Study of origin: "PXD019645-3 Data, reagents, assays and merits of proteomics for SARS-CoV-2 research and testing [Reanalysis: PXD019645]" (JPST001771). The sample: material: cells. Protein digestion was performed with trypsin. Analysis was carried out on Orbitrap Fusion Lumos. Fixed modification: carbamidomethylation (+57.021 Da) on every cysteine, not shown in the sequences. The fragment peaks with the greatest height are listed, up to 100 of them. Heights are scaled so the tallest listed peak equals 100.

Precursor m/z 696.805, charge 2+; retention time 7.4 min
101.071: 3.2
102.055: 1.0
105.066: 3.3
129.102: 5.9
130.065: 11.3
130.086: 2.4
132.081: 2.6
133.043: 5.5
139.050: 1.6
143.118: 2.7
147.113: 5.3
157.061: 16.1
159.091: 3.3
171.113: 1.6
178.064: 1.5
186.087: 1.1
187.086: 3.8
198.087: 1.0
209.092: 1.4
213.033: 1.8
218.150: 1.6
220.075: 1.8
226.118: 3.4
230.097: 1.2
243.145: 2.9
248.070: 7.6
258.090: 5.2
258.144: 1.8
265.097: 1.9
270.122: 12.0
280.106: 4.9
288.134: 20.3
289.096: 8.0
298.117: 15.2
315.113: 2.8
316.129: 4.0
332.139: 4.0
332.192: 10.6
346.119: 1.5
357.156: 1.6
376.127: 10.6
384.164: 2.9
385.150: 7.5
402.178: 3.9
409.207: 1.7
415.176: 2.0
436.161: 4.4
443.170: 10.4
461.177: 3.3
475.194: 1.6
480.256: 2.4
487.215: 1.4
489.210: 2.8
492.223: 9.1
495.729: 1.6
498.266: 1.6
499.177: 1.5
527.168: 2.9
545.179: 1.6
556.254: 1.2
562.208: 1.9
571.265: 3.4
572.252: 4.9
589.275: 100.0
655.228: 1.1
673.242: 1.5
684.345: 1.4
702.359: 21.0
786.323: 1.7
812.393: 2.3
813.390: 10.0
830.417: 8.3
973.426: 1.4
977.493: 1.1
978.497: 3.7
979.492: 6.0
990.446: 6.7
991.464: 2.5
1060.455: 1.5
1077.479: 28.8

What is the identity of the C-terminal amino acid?
Lysine, i.e. K.

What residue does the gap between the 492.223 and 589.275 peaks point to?
Difference 97.052, in line with proline (P) (residue mass 97.053).

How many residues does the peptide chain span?
Its length is 11 residues.

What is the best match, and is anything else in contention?
EWSCQLPCGQK
Certainty: 99%

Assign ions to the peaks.
101.07 imm Q
102.06 a(1)
129.10 y(1)-H2O
130.09 y(1)-NH3
133.04 imm C(cam)
147.11 y(1)
159.09 imm W
186.09 int(GQ)
220.08 int(SC-CO)
230.10 int(PC-CO)
248.07 int(SC)
258.09 int(PC)
258.14 y(2)-NH3
288.13 a(2)
289.10 int(CQ)
298.12 b(2)-H2O
315.11 int(PCG)
316.13 b(2)
332.19 y(3)
346.12 int(CGQ)
376.13 int(SCQ)
385.15 b(3)-H2O
402.18 int(CQL)
443.17 int(PCGQ)
475.19 y(4)-NH3
487.22 y(8)-NH3++
489.21 int(SCQL)
492.22 y(4)
495.73 y(8)++
545.18 b(4)-H2O
562.21 int(WSCQ)
572.25 y(5)-NH3
589.28 y(5)
673.24 b(5)-H2O
702.36 y(6)
786.32 b(6)-H2O
813.39 y(7)-NH3
830.42 y(7)
973.43 y(8)-NH3
990.45 y(8)
1060.46 y(9)-NH3
1077.48 y(9)